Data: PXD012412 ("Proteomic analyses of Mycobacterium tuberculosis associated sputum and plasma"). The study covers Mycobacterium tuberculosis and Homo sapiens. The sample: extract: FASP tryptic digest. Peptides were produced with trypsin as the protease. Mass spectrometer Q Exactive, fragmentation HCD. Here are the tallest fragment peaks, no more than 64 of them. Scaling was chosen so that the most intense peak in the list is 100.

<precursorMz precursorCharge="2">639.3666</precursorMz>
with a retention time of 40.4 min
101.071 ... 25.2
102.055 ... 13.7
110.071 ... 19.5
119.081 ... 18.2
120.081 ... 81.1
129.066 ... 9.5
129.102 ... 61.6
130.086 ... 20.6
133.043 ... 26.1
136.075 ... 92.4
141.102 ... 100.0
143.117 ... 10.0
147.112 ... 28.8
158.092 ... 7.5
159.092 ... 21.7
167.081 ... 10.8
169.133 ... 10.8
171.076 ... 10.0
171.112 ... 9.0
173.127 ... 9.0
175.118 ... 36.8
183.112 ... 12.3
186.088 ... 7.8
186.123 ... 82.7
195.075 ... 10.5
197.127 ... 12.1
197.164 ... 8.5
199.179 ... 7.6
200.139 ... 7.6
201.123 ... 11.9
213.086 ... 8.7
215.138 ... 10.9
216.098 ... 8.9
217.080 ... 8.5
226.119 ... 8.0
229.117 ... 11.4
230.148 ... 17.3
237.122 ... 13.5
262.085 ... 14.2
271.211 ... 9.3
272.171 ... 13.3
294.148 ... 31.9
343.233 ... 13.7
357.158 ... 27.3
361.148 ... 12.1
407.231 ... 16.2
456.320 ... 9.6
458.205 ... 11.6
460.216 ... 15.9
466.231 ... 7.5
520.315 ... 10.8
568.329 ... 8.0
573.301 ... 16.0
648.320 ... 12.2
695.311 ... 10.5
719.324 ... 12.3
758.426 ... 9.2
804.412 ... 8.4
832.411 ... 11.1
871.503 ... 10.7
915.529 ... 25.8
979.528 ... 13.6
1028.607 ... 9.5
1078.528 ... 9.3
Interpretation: K[+57.0215]LSSWVLLM[+15.9949]K
Certainty: uncertain
Next best: [+57.0215]-KLSSWVLLM[+15.9949]K [uncertain]
Too few site-determining ions to place the modification firmly.
Source protein: Alpha-1-antitrypsin (SERPINA1, P01009)
Residues: 258-267
Organism: Homo sapiens
Peak identities, assuming the first: 129.102 [y1-H2O+] | 294.148 [y2+] | 147.112 [y1+] | 915.529 [y8-CH4SO+] | 159.092 [imm(W)] | 130.086 [y1-NH3+] | 230.148 [y2-CH4SO+] | 407.231 [y3+] | 343.233 [y3-CH4SO+] | 979.528 [y8+] | 520.315 [y4+] | 871.503 [b7+] | 456.320 [y4-CH4SO+] | 1028.607 [y9-CH4SO+] | 271.211 [a2+] | 758.426 [b6+]